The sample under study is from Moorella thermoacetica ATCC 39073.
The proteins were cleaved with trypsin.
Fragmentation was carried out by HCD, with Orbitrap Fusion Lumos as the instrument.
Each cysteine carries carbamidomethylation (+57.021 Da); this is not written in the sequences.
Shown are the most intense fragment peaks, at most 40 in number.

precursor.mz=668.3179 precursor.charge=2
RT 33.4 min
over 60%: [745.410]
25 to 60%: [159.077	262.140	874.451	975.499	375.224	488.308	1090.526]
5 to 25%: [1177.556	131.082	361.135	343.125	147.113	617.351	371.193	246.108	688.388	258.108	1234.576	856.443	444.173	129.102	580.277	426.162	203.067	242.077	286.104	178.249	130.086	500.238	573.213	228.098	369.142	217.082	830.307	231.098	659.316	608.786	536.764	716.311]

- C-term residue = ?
  K = lysine.

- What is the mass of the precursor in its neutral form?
  The neutral mass is 1334.621 Da, from (m/z − 1.00728) × 2.

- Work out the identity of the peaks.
  129.102: y1-H2O | 130.086: y1-NH3 | 131.082: a2 | 147.113: y1 | 159.077: b2 | 203.067: internal-SD | 217.082: internal-DT | 228.098: b3-H2O | 231.098: internal-TE | 246.108: b3 | 258.108: internal-EGA | 262.140: y2 | 343.125: b4-H2O | 361.135: b4 | 371.193: internal-GAEL | 375.224: y3 | 444.173: b5-H2O | 488.308: y4 | 536.764: y10-H2O²⁺ | 573.213: b6-H2O | 580.277: y11-H2O²⁺ | 608.786: y12-H2O²⁺ | 617.351: y5 | 659.316: parent-H2O²⁺ | 688.388: y6 | 745.410: y7 | 856.443: y8-H2O | 874.451: y8 | 975.499: y9 | 1090.526: y10 | 1177.556: y11 | 1234.576: y12

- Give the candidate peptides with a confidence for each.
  {"TGSDTEGAELIDK": "very high, 99%"}

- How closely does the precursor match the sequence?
  From the calculated m/z, 668.3174, an error of +0.8 ppm follows.

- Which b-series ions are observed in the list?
  b2, b3 and b4.